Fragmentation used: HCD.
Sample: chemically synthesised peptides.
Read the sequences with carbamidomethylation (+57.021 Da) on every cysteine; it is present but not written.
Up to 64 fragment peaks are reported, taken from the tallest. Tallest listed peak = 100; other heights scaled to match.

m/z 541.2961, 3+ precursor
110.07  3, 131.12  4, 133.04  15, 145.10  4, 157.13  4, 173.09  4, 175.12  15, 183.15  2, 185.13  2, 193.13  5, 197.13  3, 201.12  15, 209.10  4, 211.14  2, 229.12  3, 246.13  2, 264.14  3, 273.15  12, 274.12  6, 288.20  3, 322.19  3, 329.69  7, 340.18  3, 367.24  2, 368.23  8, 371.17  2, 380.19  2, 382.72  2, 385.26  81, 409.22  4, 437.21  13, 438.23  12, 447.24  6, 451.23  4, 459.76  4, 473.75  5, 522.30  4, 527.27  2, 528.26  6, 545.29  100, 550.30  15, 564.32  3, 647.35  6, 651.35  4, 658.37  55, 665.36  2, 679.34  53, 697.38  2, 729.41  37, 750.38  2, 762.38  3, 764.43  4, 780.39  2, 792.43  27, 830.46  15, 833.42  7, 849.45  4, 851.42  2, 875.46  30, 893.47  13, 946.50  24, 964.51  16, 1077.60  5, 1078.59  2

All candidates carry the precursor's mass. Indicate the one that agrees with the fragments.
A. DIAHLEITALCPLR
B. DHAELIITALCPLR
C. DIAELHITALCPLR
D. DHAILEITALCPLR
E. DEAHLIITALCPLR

A fits best.

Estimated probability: 0.99
Fragment annotation: [(545.29, "y4"), (385.26, "y3"), (658.37, "y5"), (679.34, "b6"), (729.41, "y6"), (875.46, "b8-H2O"), (792.43, "b7"), (946.50, "b9-H2O"), (964.51, "b9"), (133.04, "imm. C(cam)"), (550.30, "b5"), (201.12, "a2"), (830.46, "y7"), (175.12, "y1"), (893.47, "b8"), (437.21, "b4"), (438.23, "b8-H2O^2"), (273.15, "y4^2"), (368.23, "y3-NH3"), (329.69, "y5^2"), (274.12, "int. LC"), (528.26, "y4-NH3"), (447.24, "b8^2"), (193.13, "y3^2"), (473.75, "b9-H2O^2"), (1077.60, "b10"), (451.23, "int. AHLE"), (145.10, "int. TA-CO"), (651.35, "a6"), (157.13, "int. IA-CO"), (764.43, "a7"), (173.09, "int. TA"), (409.22, "a4"), (209.10, "int. AH"), (522.30, "a5"), (229.12, "b2"), (110.07, "imm. H"), (322.19, "int. IAH"), (288.20, "y2"), (340.18, "b6^2"), (367.24, "y3-H2O"), (246.13, "int. LC-CO"), (371.17, "int. LCP"), (380.19, "int. HLE"), (185.13, "int. IA"), (527.27, "y4-H2O"), (697.38, "y12^2"), (183.15, "int. PL-CO"), (211.14, "int. PL")]